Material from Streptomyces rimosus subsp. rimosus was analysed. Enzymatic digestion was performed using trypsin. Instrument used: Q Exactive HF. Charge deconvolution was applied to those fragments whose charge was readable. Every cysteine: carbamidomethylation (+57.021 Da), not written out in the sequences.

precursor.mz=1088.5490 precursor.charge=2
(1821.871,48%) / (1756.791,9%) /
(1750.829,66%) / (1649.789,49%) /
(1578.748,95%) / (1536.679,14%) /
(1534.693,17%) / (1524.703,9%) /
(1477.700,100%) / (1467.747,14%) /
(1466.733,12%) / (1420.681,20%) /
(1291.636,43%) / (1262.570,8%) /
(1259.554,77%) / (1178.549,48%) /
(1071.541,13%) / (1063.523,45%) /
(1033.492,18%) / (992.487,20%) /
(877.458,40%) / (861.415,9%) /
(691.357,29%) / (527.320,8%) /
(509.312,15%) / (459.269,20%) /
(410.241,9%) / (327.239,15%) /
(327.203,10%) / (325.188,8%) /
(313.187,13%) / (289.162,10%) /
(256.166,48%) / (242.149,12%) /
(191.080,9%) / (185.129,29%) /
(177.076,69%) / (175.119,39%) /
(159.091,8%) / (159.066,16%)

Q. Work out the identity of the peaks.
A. 175.119 [y1+]; 289.162 [y2+]; 459.269 [y4+]; 691.357 [y6+]; 877.458 [y8+]; 992.487 [y9+]; 1063.523 [y10+]; 1178.549 [y11+]; 1291.636 [y12+]; 1420.681 [y13+]; 1477.700 [y14+]; 1578.748 [y15+]; 1649.789 [y16+]; 1750.829 [y17+]; 1821.871 [y18+]; 185.129 [b2+]; 256.166 [b3+]; 527.320 [b6+]; 509.312 [b6-H2O+]; 1467.747 [b16-H2O+]; 242.149 [internal AAV]; 313.187 [internal AAVA]

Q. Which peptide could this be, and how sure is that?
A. LAAVATATGELDADSVTMAVNR [firm]

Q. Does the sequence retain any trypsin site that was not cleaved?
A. No missed sites.

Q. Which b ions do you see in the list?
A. b2, b3 and b6.